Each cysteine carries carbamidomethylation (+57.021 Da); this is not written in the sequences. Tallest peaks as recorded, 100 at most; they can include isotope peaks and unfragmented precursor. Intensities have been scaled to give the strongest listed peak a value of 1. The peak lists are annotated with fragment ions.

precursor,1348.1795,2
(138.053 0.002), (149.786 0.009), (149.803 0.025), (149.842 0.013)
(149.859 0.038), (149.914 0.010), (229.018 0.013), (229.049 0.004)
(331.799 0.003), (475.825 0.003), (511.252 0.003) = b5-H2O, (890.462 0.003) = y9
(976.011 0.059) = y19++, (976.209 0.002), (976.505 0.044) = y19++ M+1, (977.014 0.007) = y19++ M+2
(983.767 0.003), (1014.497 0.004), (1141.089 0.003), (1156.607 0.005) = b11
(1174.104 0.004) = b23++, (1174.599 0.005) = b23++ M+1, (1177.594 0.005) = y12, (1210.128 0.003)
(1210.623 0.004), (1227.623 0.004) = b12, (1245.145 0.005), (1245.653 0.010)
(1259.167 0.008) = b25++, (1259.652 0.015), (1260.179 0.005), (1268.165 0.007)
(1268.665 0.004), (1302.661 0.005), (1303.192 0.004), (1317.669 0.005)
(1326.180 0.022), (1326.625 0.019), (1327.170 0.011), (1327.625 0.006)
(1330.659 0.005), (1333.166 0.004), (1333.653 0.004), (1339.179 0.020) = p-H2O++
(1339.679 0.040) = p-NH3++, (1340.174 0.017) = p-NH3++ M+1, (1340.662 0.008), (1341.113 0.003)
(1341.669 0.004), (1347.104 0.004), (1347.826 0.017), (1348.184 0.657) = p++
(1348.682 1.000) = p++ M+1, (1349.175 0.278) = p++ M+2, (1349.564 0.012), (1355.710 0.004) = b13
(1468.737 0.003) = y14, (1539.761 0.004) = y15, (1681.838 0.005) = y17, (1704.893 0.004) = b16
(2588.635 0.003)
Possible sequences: {"(ac)-SGQTLTDRIAAAQYSVTGSAVARAVC": 0.90}
Precursor error: +1.8 ppm
Bond coverage: 10 of 25
Protein match: Clathrin coat assembly protein AP180 (SNAP91, O60641)
Location: 2-27
Measured neutral mass: 2694.344 Da
Order not fixed by the main ion series: S1-D7, R8-I9, S15-V16, G18-R23, A24-V25

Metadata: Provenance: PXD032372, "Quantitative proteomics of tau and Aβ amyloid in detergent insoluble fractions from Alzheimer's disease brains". Sample organism: Homo sapiens. Recorded for this sample: material: frontal cortex; clinical group: Alzheimer's disease. Enzyme: Lys-N. The instrument was Orbitrap Eclipse, and the fragmentation method was HCD.